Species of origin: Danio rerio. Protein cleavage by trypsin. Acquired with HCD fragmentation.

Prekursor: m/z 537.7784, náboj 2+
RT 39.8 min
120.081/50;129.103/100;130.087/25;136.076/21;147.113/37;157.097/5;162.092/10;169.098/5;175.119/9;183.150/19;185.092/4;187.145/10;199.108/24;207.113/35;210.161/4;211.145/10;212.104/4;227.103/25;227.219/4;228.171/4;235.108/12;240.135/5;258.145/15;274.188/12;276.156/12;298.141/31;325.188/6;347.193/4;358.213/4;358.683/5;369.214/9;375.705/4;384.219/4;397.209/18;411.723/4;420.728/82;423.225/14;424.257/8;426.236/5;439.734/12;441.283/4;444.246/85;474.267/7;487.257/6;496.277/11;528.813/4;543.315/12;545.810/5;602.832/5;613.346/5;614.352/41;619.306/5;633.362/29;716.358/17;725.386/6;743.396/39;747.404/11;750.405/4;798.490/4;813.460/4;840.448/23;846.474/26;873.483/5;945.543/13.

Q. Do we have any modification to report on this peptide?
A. Negative.

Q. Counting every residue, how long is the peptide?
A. 10 residues.

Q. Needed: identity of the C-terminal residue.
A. The residue is lysine (K).

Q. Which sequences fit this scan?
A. FSPEAVPAEK
Confidence: very strong, 99%

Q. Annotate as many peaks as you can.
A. 147.113 = y1, 276.156 = y2, 347.193 = y3, 444.246 = y4, 543.315 = y5, 614.352 = y6, 743.396 = y7, 840.448 = y8, 420.728 = y8^2, 235.108 = b2, 129.103 = y1-H2O, 130.087 = y1-NH3, 258.145 = y2-H2O, 426.236 = y4-H2O, 725.386 = y7-H2O, 411.723 = y8-H2O^2, 207.113 = a2, 157.097 = int(SP-CO), 169.098 = int(PA), 185.092 = int(SP), 199.108 = int(PE-CO), 227.103 = int(PE), 298.141 = int(PEA), 397.209 = int(PEAV), 120.081 = F immonium

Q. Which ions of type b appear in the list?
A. b2.

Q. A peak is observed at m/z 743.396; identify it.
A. The ion observed at m/z 743.396 is y7. It represents the last 7 residues (EAVPAEK), charge 1+.